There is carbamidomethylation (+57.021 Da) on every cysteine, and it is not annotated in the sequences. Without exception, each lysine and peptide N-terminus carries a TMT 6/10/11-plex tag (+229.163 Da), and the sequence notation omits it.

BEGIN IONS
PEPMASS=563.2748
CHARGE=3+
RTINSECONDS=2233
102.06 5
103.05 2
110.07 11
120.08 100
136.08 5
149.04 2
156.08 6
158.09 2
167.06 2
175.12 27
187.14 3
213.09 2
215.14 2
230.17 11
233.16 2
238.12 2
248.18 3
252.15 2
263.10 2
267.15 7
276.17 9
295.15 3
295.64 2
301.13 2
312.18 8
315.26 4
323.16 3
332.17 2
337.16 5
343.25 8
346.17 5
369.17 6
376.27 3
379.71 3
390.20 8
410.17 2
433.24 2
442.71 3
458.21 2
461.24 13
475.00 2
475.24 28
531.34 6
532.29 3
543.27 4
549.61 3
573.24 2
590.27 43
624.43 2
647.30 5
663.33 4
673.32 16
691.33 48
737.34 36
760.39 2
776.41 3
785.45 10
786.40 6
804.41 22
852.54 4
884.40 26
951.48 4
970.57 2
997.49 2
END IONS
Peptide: CAETLFFDYHR
Match probability: 0.99
Theoretical neutral mass: 1686.8027 Da
Protein: UDP-glucuronate decarboxylase (DQK91_06120, A0A6P1ZI53)
Residues: 153-163
Order taken from the database: E3-T4, F7-D8
Ion assignments: [(102.06, "imm. E"), (110.07, "imm. H"), (120.08, "imm. F"), (136.08, "imm. Y"), (158.09, "y1-NH3"), (175.12, "y1"), (187.14, "TL-CO internal"), (215.14, "TL internal"), (230.17, "tag ion"), (238.12, "y3++"), (263.10, "FD internal"), (295.15, "y2-NH3"), (301.13, "YH internal"), (312.18, "y2"), (369.17, "y5++"), (390.20, "b1"), (410.17, "FFD internal"), (433.24, "a2"), (442.71, "y6++"), (458.21, "y3-NH3"), (461.24, "b2"), (475.24, "y3"), (573.24, "y4-NH3"), (663.33, "a4"), (673.32, "b4-H2O"), (691.33, "b4"), (737.34, "y5"), (776.41, "a5"), (786.40, "b5-H2O"), (804.41, "b5"), (884.40, "y6"), (951.48, "b6"), (997.49, "y7")]

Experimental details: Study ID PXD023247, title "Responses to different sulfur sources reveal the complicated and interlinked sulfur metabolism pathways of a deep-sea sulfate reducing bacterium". The sample was prepared from Oceanidesulfovibrio marinus. Sample details: run type: fraction series; strain: CS1; material: cells. The digesting enzyme was trypsin. Data were collected with HCD fragmentation on Q Exactive Plus.